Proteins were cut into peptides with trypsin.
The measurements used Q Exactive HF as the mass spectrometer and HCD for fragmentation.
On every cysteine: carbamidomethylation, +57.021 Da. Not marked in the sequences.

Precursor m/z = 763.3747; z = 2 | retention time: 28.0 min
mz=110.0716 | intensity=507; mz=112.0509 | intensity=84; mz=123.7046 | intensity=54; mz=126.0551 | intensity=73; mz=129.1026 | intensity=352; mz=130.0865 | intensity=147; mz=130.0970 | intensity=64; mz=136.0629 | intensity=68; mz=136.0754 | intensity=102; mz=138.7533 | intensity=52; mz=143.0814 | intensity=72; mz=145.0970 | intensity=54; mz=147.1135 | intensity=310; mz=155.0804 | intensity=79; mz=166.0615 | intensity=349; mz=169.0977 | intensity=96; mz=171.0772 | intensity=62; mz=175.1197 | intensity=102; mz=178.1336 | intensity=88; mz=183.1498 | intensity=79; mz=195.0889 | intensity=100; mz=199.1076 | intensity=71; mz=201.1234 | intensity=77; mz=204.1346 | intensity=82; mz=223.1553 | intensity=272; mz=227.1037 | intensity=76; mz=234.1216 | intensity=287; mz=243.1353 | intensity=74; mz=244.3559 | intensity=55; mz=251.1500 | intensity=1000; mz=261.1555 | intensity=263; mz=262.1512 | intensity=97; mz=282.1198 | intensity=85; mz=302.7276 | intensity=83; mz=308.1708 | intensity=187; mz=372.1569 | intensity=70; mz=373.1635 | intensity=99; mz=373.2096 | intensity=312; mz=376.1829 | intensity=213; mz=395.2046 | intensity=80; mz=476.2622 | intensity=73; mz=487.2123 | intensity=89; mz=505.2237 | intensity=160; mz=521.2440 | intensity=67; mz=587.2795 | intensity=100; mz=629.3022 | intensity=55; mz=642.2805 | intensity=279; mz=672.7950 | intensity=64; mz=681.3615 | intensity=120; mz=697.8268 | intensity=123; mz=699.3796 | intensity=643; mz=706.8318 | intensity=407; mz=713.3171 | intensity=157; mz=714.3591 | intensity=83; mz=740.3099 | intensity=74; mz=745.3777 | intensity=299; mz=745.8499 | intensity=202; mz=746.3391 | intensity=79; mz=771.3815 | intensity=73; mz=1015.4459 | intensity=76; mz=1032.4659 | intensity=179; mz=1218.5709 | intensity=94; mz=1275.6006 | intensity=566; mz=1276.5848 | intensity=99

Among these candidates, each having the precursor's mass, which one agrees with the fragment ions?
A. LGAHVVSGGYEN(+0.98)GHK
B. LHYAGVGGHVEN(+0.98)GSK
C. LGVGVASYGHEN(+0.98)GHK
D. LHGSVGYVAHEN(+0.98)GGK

Answer: D, LHGSVGYVAHEN(+0.98)GGK. A count of matched b and y ions gives 2 for A, 5 for B, 2 for C and 15 for D.

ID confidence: 99%
Identified fragments:
y1	147.1135
y2	204.1346
y3	261.1555
y4	376.1829
y5	505.2237
y6	642.2805
y7	713.3171
y10	1032.4659
y12	1218.5709
y13	1275.6006
y14 2+	706.8318
b2	251.1500
b3	308.1708
b4	395.2046
b7	714.3591
y1-H2O	129.1026
y1-NH3	130.0865
y5-H2O	487.2123
y10-NH3	1015.4459
y13-H2O 2+	629.3022
y14-H2O 2+	697.8268
b5-H2O	476.2622
a2	223.1553
int HG	195.0889
int HGS	282.1198
imm H	110.0716
imm Y	136.0754